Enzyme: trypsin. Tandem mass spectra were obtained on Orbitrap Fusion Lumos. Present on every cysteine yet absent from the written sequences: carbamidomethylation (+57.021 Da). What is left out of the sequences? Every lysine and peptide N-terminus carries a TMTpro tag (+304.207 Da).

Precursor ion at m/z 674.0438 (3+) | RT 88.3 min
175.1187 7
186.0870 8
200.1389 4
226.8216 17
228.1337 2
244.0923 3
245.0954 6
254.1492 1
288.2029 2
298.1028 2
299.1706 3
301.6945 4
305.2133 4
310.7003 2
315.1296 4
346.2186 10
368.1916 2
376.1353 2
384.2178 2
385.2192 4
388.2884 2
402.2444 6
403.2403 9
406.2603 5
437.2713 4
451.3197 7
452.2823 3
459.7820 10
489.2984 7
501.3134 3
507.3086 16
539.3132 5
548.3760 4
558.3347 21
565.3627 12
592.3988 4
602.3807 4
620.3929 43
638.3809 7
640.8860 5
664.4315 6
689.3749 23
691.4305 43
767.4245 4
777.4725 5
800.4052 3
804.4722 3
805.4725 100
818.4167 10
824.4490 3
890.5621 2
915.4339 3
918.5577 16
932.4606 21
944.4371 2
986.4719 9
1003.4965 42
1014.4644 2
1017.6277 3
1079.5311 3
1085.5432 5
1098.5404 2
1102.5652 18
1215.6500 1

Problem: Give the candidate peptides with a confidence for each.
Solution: TTLANIVANEMGVNLR (99%)

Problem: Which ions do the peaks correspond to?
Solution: {"175.1187": "y1", "186.0870": "internal AN", "200.1389": "internal NI-CO", "228.1337": "internal NI", "244.0923": "internal NE", "288.2029": "y2", "299.1706": "internal LAN", "305.2133": "cleaved tag", "315.1296": "internal ANE", "385.2192": "y3-NH3", "402.2444": "y3", "406.2603": "b1", "489.2984": "b2-H2O", "501.3134": "y4", "507.3086": "b2", "558.3347": "y5", "592.3988": "a3", "602.3807": "b3-H2O", "620.3929": "b3", "689.3749": "y6", "691.4305": "b4", "777.4725": "a5", "800.4052": "y7-H2O", "805.4725": "b5", "818.4167": "y7", "890.5621": "a6", "915.4339": "y8-NH3", "918.5577": "b6", "932.4606": "y8", "986.4719": "y9-NH3", "1003.4965": "y9", "1017.6277": "b7", "1085.5432": "y10-NH3", "1102.5652": "y10", "1215.6500": "y11"}
Probably mixed in: FSVEGADSILPM(ox)MDTLVNK, 4+, precursor 673.61. Ions: y1 451.3197, b2 539.3132, y2 565.3627, b3 638.3809, y3 664.4315, b4 767.4245, b5 824.4490